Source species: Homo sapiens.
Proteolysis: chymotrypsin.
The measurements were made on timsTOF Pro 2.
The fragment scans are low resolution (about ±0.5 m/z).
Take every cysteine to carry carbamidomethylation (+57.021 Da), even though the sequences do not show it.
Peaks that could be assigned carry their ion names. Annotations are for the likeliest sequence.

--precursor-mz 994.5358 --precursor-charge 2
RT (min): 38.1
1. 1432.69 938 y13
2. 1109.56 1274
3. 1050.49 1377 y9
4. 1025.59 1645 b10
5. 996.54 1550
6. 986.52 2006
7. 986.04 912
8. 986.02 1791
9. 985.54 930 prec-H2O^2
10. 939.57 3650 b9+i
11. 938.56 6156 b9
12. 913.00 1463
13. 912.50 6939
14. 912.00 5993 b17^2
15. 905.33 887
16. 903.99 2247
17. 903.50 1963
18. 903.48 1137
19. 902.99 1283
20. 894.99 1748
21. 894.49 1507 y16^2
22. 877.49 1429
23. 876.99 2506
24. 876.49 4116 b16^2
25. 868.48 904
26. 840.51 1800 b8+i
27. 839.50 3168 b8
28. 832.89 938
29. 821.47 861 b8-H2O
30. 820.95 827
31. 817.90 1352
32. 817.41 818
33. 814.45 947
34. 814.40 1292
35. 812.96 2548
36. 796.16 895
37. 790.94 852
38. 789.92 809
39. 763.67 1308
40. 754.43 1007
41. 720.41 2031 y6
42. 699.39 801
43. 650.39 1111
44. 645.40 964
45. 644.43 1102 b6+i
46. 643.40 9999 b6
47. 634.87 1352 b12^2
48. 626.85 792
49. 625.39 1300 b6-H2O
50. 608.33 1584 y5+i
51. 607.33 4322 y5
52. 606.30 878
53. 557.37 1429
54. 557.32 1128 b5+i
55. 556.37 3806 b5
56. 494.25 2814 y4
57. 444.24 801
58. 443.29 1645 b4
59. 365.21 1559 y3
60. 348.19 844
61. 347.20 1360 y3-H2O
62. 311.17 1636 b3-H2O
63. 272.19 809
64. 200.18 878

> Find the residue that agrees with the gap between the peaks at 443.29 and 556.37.
Gap: 113.08 | Match: leucine or isoleucine (L/I) | Residue mass: 113.08

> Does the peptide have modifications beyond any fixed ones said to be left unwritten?
Modifications to report: none.

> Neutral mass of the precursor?
1987.057 Da [(m/z − 1.00728) × 2].

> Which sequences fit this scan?
* TVKNLSPVVSNELLEQAF	very strong, 99%

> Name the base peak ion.
The peak at m/z 643.40 is the ion b6, which here means the first 6 residues (TVKNLS), charge 1+.

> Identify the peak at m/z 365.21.
m/z 365.21, ion y3, the last 3 residues (QAF), charge 1+.